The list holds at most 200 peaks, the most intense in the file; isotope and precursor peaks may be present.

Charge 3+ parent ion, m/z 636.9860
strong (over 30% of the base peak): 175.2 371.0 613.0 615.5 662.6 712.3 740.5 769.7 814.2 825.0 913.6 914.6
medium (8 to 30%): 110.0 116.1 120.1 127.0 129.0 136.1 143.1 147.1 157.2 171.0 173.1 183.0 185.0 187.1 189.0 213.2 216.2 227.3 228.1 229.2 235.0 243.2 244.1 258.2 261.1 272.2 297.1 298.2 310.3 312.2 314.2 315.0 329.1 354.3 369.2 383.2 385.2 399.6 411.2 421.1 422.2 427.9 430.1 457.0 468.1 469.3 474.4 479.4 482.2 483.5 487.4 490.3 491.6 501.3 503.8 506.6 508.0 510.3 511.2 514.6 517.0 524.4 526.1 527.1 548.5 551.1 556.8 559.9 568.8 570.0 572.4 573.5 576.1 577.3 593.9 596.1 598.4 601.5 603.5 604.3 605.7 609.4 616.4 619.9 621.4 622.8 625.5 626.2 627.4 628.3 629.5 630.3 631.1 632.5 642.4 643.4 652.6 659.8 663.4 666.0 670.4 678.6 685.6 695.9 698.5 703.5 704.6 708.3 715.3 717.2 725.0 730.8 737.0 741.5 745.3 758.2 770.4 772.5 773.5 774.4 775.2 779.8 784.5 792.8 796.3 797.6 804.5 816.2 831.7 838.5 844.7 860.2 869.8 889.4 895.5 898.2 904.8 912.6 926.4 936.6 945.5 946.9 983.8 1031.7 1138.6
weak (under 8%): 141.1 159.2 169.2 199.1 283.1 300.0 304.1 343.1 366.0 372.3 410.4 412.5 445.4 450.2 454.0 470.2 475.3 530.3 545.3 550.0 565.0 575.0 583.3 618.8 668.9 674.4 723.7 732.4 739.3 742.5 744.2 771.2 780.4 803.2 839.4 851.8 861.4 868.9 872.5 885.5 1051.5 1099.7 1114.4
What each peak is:
m/z 175.2: y1 +R
m/z 501.3: y4 +VQV
m/z 703.5: y6 +SD
m/z 913.6: y8 +PL
m/z 526.1: y9++ +H
m/z 613.0: y11++ +SS
m/z 662.6: y12++ +V
m/z 712.3: y13++ +V
m/z 769.7: y14++ +D
m/z 868.9: y16++ +AQ
m/z 173.1: b2 +GD
m/z 244.1: b3 +A
m/z 372.3: b4 +Q
m/z 772.5: b8
m/z 110.0: imm(H)
m/z 704.6: y6 isotope
m/z 914.6: y8 isotope
Candidate: GDAQDVVSSHPLSDVQVR
Certainty: 99%
Chemical formula: C79H129N25O30 | Precursor error: +1.3 ppm | Matched intensity: 19% | Organism: Toxoplasma gondii | Residues the ladder does not order: G1-D2, P11-L12, S13-D14, V15-V17

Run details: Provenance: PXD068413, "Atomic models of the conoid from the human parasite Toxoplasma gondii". Sample: Toxoplasma gondii. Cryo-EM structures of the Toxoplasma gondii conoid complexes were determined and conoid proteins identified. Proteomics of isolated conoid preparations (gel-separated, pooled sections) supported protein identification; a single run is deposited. Digestion protease: trypsin. The instrument was Orbitrap Eclipse. Fragment masses are of low resolution, good to about 0.5 m/z.